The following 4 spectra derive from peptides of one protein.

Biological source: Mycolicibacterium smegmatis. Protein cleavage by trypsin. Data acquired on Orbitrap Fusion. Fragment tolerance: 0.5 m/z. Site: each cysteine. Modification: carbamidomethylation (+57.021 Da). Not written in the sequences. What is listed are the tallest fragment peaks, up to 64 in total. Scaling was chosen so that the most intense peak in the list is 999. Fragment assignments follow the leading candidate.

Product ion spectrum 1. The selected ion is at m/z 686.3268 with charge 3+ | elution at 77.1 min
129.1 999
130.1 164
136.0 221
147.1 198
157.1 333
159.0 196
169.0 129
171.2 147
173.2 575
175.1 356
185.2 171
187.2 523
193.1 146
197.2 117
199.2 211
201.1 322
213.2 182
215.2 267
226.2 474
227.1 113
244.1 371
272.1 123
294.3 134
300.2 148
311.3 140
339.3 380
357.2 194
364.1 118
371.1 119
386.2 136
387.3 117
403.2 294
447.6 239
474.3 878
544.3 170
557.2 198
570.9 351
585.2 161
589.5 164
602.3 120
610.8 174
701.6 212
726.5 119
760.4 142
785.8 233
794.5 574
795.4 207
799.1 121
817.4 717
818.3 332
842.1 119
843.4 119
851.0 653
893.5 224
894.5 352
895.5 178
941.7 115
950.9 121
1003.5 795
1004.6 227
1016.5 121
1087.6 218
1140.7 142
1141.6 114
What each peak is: 129.1 is a2, 157.1 is b2, 159.0 is imm W, 175.1 is y1, 226.2 is b3-H2O, 244.1 is b3, 357.2 is b4, 386.2 is y3-NH3, 403.2 is y3, 474.3 is y4, 570.9 is y10 2+, 701.6 is y12 2+, 760.4 is y7, 794.5 is y14 2+, 817.4 is y8, 818.3 is y8 iso1, 851.0 is y15 2+, 950.9 is y17 2+, 1003.5 is y9, 1004.6 is y9 iso1
Possible peptides:
#1 GVSLIGEFNHWGGNDAPMR | almost certain, 99%

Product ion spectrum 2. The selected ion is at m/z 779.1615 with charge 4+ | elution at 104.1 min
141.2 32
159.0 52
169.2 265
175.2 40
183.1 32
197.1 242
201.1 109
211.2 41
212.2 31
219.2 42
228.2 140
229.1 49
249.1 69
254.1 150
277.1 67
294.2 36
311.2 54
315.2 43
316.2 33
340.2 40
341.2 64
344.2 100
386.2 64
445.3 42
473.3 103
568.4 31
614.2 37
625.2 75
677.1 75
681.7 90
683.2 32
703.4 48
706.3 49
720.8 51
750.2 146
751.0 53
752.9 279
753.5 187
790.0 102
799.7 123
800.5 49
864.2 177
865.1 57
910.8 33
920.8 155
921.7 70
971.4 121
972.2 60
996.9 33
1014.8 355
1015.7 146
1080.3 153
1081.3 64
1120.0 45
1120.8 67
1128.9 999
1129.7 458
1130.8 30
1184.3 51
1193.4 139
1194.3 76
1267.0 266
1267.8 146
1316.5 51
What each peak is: 141.2 is b2-H2O, 175.2 is y1, 254.1 is b3-H2O, 386.2 is b4, 568.4 is y9 2+, 681.7 is y11 2+, 706.3 is y6, 750.2 is y12 2+ or b14-H2O 2+, 752.9 is y19 3+, 799.7 is y13 2+ or b15-H2O 2+, 864.2 is y14 2+, 920.8 is y15 2+, 971.4 is y16 2+, 1014.8 is y17 2+, 1080.3 is y18 2+, 1128.9 is y19 2+, 1193.4 is y20 2+, 1267.0 is y21 2+, 1316.5 is y22 2+
Possible peptides:
#1 ASLNPVFEPMSTLEVHLLSWRPGLTYR | almost certain, 99%

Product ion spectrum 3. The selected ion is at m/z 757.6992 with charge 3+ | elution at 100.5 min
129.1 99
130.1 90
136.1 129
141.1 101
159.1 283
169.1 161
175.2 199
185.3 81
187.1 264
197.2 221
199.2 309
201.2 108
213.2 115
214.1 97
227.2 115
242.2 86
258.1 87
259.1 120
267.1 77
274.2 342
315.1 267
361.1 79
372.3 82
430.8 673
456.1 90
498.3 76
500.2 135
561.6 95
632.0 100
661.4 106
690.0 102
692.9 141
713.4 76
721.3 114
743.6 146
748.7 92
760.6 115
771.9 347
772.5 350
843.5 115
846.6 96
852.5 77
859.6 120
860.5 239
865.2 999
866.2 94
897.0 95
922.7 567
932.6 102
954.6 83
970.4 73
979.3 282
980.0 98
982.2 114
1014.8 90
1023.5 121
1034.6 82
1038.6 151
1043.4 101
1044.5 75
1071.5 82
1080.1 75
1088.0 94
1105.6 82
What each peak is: 136.1 is imm Y, 159.1 is imm W, 169.1 is b2-H2O, 175.2 is y1, 187.1 is b2, 274.2 is y2, 315.1 is b3, 430.8 is y7 2+, 500.2 is y4, 692.9 is y11 2+, 713.4 is y6, 743.6 is y12 2+, 771.9 is y13 2+, 843.5 is y7-NH3, 860.5 is y7, 865.2 is y14 2+, 922.7 is y15 2+, 979.3 is y16 2+, 1105.6 is y9-NH3
Possible peptides:
#1 GEQLDWGTYVFDFGRPEVR | almost certain, 99%

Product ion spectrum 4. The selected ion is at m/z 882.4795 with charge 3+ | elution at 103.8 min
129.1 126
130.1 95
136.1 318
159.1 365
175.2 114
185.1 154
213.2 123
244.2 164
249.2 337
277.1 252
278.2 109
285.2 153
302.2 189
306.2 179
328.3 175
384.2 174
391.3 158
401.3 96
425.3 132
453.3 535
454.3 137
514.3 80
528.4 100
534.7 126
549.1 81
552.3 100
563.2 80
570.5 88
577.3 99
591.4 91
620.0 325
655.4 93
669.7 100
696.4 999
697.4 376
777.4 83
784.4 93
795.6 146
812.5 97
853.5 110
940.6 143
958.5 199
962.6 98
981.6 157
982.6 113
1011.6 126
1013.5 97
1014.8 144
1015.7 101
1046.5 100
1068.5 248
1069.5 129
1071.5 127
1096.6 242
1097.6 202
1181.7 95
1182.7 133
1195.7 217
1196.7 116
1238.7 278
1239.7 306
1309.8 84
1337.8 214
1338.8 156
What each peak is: 129.1 is y1-H2O, 136.1 is imm Y, 159.1 is imm W, 244.2 is y2, 249.2 is a2, 277.1 is b2, 391.3 is y3, 528.4 is y4, 534.7 is b10 2+, 591.4 is b11 2+, 620.0 is b12 2+, 669.7 is b13 2+, 696.4 is y6, 697.4 is y6 iso1, 795.6 is y7, 812.5 is b7, 853.5 is y16 2+, 940.6 is b8, 981.6 is y8, 982.6 is y8 iso1, 1011.6 is b9, 1068.5 is b10, 1069.5 is b10 iso1, 1096.6 is y9, 1097.6 is y9 iso1, 1181.7 is b11, 1195.7 is y10, 1196.7 is y10 iso1, 1238.7 is b12, 1337.8 is b13, 1338.8 is b13 iso1
Possible peptides:
#1 YLVDALHQAGIGVIVDWVPAHFPK | almost certain, 99%

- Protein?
  1,4-alpha-glucan branching enzyme GlgB (glgB, A0R1Y4).

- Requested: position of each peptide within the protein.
  GVSLIGEFNHWGGNDAPMR (163-181), ASLNPVFEPMSTLEVHLLSWRPGLTYR (251-277), YLVDALHQAGIGVIVDWVPAHFPK (331-354), GEQLDWGTYVFDFGRPEVR (376-394).

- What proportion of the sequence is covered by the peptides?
  They cover 89 of 736 residues (12%).